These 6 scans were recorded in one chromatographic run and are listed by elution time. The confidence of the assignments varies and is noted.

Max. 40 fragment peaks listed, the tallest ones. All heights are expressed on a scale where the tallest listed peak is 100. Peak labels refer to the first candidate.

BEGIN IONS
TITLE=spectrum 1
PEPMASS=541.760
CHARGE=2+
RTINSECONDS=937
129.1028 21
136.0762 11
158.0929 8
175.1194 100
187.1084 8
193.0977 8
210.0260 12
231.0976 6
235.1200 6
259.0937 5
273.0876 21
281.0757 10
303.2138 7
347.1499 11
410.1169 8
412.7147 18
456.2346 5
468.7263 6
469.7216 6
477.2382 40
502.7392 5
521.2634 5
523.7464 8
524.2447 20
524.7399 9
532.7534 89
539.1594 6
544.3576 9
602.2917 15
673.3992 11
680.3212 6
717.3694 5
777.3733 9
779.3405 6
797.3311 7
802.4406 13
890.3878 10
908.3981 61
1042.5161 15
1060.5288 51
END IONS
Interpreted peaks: y1 +R at 175.1194, y2 +K at 303.2138, y4 +QL at 544.3576, y5 +E at 673.3992, y6 +E at 802.4406, b2 +E(na)E at 281.0757, b3 +E at 410.1169, b4 +E at 539.1594, b7 +QLK at 908.3981, y1-NH3 at 158.0929, b7-H2O at 890.3878, p-H2O++ at 532.7534, int(EE-CO) at 231.0976, int(EE) at 259.0937
Top candidate: EEEEQLKR, carrying a sodium ion in place of a proton (+21.982 Da) at an undetermined site, 90%

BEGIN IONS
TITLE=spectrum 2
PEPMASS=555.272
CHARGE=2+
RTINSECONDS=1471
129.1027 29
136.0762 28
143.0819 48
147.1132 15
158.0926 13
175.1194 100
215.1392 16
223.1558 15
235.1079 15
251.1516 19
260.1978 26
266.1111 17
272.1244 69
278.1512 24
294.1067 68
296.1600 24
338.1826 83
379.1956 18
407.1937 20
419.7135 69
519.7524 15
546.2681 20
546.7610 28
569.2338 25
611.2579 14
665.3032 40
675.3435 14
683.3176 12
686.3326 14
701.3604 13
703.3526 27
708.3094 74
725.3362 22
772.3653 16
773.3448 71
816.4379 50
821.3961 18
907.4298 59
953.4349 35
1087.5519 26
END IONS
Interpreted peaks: y1 +R at 175.1194, y2 +Y at 338.1826, y6 at 703.3526, y7 +L at 816.4379, y9++ +AE(na) at 519.7524, b2 +AA at 143.0819, b3 +E(na) at 294.1067, b4 +L at 407.1937, b8 at 772.3653, y1-NH3 at 158.0926, y6-NH3 at 686.3326, a3 at 266.1111, a4 at 379.1956, p-H2O++ at 546.2681, p-NH3++ at 546.7610, immonium Y at 136.0762
Top candidate: AAELPPGNYR and a sodium ion in place of a proton (+21.982 Da), position not fixed by the fragments, 90%

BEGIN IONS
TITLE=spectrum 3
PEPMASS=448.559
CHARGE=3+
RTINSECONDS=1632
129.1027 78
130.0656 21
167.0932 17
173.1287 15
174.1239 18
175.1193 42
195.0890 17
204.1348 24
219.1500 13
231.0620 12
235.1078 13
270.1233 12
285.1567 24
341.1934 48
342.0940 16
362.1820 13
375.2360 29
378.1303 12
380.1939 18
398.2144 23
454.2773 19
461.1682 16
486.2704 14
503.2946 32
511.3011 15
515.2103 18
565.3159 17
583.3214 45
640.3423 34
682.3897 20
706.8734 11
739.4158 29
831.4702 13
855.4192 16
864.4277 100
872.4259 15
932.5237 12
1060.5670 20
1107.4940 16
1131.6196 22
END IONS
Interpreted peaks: y2 +GK at 204.1348, y3 +H at 341.1934, y4 +I at 454.2773, y5 +E at 583.3214, y6 +V at 682.3897, b2 +(cam)-VQ at 285.1567, b4 +DD at 515.2103, y5-H2O at 565.3159, a1 at 129.1027, int(EIH-H2O) at 362.1820, int(DDF) at 378.1303, int(EIH) at 380.1939
Top candidate: (cam)-VQDDFVEIHGK, 75% / something else, 25%

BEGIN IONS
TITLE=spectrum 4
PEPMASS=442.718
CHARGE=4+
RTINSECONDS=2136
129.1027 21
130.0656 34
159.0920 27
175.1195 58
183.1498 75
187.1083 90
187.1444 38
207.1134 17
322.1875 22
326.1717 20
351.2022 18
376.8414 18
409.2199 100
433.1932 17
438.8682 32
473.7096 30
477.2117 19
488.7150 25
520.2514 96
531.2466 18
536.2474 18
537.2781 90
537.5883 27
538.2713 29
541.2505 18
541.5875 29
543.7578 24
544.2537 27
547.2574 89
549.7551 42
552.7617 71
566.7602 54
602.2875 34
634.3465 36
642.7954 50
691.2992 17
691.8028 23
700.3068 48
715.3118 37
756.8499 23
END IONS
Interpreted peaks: y1 +R at 175.1195, y2 +F at 322.1875, y3 +S at 409.2199, y4 +Q at 537.2781, y13++ at 715.3118, b10++ at 531.2466, b11++ +A at 566.7602, y4-NH3 at 520.2514, b9-H2O++ at 473.7096, immonium W at 159.0920
Top candidate: KPIDWGAASPAVQSFR with a calcium ion in place of two protons (+37.947 Da) (unlocalised), 40% / something else, 60%

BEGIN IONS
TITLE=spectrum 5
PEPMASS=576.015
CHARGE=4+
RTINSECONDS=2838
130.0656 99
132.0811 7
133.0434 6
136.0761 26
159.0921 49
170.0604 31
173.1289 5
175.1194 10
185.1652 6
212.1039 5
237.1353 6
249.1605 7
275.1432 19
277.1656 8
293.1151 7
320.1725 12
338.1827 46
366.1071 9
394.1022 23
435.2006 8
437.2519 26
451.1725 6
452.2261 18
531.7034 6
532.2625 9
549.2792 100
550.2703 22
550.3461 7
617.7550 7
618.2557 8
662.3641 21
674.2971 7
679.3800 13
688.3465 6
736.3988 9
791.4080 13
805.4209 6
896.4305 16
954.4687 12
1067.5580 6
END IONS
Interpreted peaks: nothing assigned
Top candidate: not identified

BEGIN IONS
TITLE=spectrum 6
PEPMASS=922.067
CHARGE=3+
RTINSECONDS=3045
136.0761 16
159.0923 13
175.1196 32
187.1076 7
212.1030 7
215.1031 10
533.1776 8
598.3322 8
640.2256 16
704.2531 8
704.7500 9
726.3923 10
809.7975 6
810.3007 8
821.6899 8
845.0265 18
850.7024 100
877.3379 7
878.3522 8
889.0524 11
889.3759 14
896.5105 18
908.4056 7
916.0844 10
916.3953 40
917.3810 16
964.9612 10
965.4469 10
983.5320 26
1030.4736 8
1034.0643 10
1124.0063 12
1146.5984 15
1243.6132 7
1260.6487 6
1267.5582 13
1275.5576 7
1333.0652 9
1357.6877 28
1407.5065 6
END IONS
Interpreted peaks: y1 +R at 175.1196, y4 +YFL at 598.3322, y5 +Q at 726.3923, y7 +GL at 896.5105, y8 +S at 983.5320, y9 +Y at 1146.5984, y10 +N at 1260.6487, y11 +P at 1357.6877, y14++ +YE(ca)Q at 908.4056, y15++ +L at 964.9612, y16++ +M at 1030.4736, y19+++ +GC(cam)W at 821.6899, y20++ +S at 1275.5576, y20+++ at 850.7024, y21++ +D at 1333.0652, y21+++ at 889.0524, b2 +VD at 215.1031, b11 at 1407.5065, y10-NH3 at 1243.6132, a2 at 187.1076, p-NH3+++ at 916.3953, int(PN) at 212.1030, immonium Y at 136.0761, immonium W at 159.0923
Top candidate: VDSGC(cam)WMLYEQPNYSGLQYFLR with a calcium ion in place of two protons (+37.947 Da) (unlocalised), 90%

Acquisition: The sample under study is from Homo sapiens. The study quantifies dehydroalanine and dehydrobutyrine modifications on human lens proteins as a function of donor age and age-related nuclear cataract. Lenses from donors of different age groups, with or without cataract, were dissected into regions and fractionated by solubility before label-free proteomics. Conditions of this sample: material: lens fiber cells; extract: urea-insoluble fraction. Proteolysis was carried out with trypsin. The spectra come from Q Exactive, and fragmentation was by HCD.